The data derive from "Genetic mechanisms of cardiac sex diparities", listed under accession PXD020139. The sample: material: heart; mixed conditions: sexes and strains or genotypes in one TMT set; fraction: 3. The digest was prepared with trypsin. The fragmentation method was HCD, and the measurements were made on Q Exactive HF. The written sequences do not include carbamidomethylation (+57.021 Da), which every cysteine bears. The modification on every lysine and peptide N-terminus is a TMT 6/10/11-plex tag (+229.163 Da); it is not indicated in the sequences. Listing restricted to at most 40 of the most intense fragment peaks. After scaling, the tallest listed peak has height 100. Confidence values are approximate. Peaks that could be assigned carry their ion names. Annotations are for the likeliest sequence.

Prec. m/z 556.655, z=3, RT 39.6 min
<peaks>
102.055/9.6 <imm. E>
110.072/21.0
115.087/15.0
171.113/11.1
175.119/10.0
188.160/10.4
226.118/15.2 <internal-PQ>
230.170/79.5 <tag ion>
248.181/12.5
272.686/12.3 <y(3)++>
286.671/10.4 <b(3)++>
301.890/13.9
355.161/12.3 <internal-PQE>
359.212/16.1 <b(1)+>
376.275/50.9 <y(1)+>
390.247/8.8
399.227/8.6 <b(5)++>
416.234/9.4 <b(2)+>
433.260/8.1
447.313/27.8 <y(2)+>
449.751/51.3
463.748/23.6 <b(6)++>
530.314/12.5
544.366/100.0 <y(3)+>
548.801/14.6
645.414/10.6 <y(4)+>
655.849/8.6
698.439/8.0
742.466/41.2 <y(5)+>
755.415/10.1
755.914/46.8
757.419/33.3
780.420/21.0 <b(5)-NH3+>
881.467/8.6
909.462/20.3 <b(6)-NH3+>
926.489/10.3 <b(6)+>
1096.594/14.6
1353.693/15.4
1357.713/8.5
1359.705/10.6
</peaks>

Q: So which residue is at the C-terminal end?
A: Lysine, K.

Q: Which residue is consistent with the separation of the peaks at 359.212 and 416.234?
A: The step is 57.022; glycine (G) has residue mass 57.021 and matches it.

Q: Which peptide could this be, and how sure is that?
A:
1. EGRPQEPTPAK, probability 99%

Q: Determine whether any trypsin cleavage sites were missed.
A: None were missed.

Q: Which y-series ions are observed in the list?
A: y1, y2, y3, y4 and y5.

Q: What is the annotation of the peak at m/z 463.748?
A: The ion b(6)++ gives the peak at m/z 463.748; it corresponds to the first 6 residues (EGRPQE), charge 2+.

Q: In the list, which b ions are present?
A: b1, b2, b3, b5 and b6.